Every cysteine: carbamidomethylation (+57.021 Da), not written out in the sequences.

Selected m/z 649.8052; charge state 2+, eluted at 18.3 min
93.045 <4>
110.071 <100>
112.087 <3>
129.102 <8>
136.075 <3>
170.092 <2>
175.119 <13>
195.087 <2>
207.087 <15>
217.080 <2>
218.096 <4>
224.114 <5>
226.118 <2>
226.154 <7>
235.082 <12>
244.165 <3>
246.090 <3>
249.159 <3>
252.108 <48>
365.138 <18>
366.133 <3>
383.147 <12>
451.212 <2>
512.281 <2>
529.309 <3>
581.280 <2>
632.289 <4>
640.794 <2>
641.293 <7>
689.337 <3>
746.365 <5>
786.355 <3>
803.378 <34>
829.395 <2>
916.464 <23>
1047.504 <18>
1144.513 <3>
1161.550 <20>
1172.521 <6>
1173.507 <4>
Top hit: HNMLGGCPKER
Confidence: very strong, 99%
PTMs: only the fixed ones
Calculated mass: 1297.6020 Da
Error: -4.7 ppm
Matched intensity: 84%
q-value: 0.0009
Neutral mass: 1297.596 Da
Ion assignments: immonium H = 110.071, immonium R-NH3 = 112.087, y1 = 175.119, internal-NM-CO = 218.096, a2 = 224.114, internal-PK = 226.154, b2-NH3 = 235.082, internal-NM = 246.090, b2 = 252.108, b3-H2O = 365.138, b3 = 383.147, y4-NH3 = 512.281, y4 = 529.309, y10^2 = 581.280, prec-H2O^2 = 640.794, prec-NH3^2 = 641.293, y5 = 689.337, y6 = 746.365, y7-NH3 = 786.355, y7 = 803.378, y8 = 916.464, y9 = 1047.504, y10-NH3 = 1144.513, y10 = 1161.550

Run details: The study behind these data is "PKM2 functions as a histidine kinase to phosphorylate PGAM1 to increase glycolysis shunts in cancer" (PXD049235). Sample source (organism): Homo sapiens. The proteins had been digested by trypsin. Fragmentation by HCD; spectra measured on Q Exactive HF.